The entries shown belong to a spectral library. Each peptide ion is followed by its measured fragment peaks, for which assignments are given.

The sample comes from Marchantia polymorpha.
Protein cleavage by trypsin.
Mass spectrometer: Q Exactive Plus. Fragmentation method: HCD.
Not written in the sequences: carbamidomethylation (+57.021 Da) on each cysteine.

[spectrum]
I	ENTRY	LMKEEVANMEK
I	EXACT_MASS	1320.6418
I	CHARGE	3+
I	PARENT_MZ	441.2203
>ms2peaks
	102.0549 / 13 [imm E]
	104.0529 / 22 [imm M]
	110.0713 / 12
	120.0806 / 17
	128.0816 / 78
	129.1020 / 100 [y1-H2O]
	130.0860 / 24 [y1-NH3]
	136.0753 / 58
	141.1017 / 9
	143.1175 / 100
	147.1123 / 32 [y1]
	157.1334 / 9
	169.0964 / 7
	169.1335 / 25
	171.1122 / 37
	175.1189 / 26
	186.0870 / 8
	199.1070 / 8
	207.1119 / 7
	217.1356 / 22 [a2]
	240.1333 / 10
	258.1441 / 16 [y2-H2O]
	260.1421 / 9
	265.1174 / 7
	276.1540 / 11 [y2]
	293.1122 / 7
	351.6957 / 9
	368.1738 / 10
	407.1956 / 11 [y3]
	521.2354 / 22 [y4]
	522.2579 / 11
	539.2655 / 18 [y9²⁺]
	547.2632 / 12
	592.2746 / 35 [y5]
	604.7849 / 7 [y10²⁺]
	631.3066 / 16 [b5]
	691.3399 / 9 [y6]
	710.3280 / 38
	820.3795 / 9 [y7]
	949.4254 / 26 [y8]
Confidence: 99%

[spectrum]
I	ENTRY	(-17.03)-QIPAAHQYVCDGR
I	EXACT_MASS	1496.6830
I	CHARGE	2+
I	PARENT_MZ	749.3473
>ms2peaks
	101.0708 / 12 [imm Q]
	110.0713 / 30 [imm H]
	129.1014 / 15
	136.0750 / 12 [imm Y]
	175.1172 / 17 [y1]
	185.0906 / 11
	203.1003 / 14
	221.0905 / 10
	221.1264 / 9
	226.1162 / 9
	232.1398 / 57 [y2]
	240.1321 / 12 [int. PAA]
	301.1270 / 10
	322.1719 / 18 [b3]
	393.2085 / 19 [b4]
	507.1927 / 14 [y4]
	517.7235 / 35 [y8²⁺]
	553.2371 / 18 [y9²⁺]
	573.3096 / 10 [a6]
	601.2978 / 13 [b6]
	606.2579 / 17 [y5]
	616.3022 / 12
	628.7712 / 10 [y11-NH3²⁺]
	637.2883 / 100 [y11²⁺]
	729.3555 / 12 [b7]
	740.3282 / 9 [p-H2O²⁺]
	740.8220 / 13 [p-NH3²⁺]
	769.3242 / 37 [y6]
	777.3820 / 10
	810.4026 / 10
	880.3504 / 10 [y7-NH3]
	892.4184 / 9 [b8]
	897.3835 / 49 [y7]
	991.4866 / 10 [b9]
	1034.4468 / 41 [y8]
	1090.5226 / 13
	1105.4568 / 10 [y9]
	1108.5070 / 10
	1121.5455 / 13
	1266.5298 / 16 [b11]
Confidence: 99%